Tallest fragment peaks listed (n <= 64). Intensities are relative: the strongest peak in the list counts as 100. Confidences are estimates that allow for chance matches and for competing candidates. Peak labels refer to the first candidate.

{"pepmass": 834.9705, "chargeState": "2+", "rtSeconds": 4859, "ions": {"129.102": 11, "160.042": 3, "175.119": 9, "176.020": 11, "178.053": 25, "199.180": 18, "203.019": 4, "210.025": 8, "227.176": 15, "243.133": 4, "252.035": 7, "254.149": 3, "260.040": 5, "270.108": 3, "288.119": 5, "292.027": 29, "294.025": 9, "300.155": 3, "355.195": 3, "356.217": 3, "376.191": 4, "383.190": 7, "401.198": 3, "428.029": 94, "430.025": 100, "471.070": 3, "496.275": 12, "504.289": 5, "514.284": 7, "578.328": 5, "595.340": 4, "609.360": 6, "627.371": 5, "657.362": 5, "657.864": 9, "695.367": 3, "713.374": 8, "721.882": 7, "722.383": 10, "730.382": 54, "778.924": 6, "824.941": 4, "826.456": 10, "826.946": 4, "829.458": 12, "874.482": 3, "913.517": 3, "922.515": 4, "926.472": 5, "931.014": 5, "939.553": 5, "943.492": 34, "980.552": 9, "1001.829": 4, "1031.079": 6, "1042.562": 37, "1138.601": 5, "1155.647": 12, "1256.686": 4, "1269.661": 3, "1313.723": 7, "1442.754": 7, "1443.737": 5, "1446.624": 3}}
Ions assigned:
y1 175.119
y3 376.191
y4 504.289
y6 730.382
y7 829.458
y8 943.492
y9 1042.562
y10 1155.647
y10 2+ 578.328
y11 1256.686
y12 1313.723
y12 2+ 657.362
y13 1442.754
y13 2+ 721.882
b2 227.176
b3 356.217
b5 514.284
b6 627.371
b9 939.553
y8-NH3 926.472
y13-NH3 2+ 713.374
b5-H2O 496.275
b6-H2O 609.360
b9-NH3 922.515
a2 199.180
p-NH3 2+ 826.456
int. LE 243.133
int. EGT-H2O 270.108
int. EGT 288.119
int. LEG 300.155
int. PEK 355.195
y13 2+ isotope 722.383
Ranking: {"LLEGTIVNVPEKNSR": "99%"}
Elemental formula: C72H125N21O24
Theoretical neutral mass: 1667.9206 Da
Mass error: +3.5 ppm
Explained intensity: 45%
Backbone bonds with an ion: 11 of 14
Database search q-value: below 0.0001

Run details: Species in the dataset: Homo sapiens and Mus musculus. Peptides were produced with trypsin as the protease. MS instrument: Q Exactive.